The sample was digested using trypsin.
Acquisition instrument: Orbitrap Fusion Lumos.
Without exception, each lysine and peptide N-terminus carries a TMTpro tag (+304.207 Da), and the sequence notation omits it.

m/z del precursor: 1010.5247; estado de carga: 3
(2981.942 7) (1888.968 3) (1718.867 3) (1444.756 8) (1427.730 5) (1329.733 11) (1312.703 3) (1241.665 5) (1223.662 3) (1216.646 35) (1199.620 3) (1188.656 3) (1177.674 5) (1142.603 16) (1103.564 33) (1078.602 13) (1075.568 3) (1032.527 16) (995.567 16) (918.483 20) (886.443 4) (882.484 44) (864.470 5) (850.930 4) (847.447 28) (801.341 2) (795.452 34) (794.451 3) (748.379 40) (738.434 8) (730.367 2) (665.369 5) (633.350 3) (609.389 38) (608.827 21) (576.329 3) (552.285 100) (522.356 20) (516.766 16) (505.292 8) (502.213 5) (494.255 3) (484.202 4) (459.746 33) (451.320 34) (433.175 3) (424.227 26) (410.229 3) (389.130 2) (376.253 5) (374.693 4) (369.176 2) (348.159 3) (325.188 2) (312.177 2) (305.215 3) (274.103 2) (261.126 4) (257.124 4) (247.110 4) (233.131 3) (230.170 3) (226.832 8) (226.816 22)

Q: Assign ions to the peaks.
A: 233.131 is int M[Oxidation]L-CO, 247.110 is int VM[Oxidation], 257.124 is int ANA, 261.126 is int M[Oxidation]L, 274.103 is int DGT, 305.215 is intact tag, 348.159 is int M[Oxidation]LS, 376.253 is b1, 389.130 is int DGTD, 433.175 is int DAVM[Oxidation], 451.320 is y1, 505.292 is b2, 522.356 is y2, 576.329 is b3, 609.389 is y3, 633.350 is b4, 730.367 is b5-H2O, 738.434 is y4, 748.379 is b5, 795.452 is y5, 847.447 is b6, 864.470 is y6-H2O, 882.484 is y6, 918.483 is b7, 995.567 is y7, 1032.527 is b8, 1075.568 is a9, 1078.602 is y8-CH4SO, 1103.564 is b9, 1142.603 is y8, 1177.674 is y9-CH4SO, 1188.656 is a10, 1199.620 is b10-NH3, 1216.646 is b10, 1223.662 is y9-H2O, 1241.665 is y9, 1312.703 is y10, 1329.733 is b11, 1427.730 is y11, 1444.756 is b12

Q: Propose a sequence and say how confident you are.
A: AEAGDVANAILDGTDAVM[Oxidation]LSGESAK, confident, 99%

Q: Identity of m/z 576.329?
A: m/z 576.329 is due to b3, that is, the first 3 residues (AEA), charge 1+.

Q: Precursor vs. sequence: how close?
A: Error in ppm: +0.1 (calculated m/z 1010.5246).

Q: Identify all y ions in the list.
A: y1, y2, y3, y4, y5, y6, y7, y8, y9, y10 and y11.

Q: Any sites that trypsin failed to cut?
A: Missed sites: 0.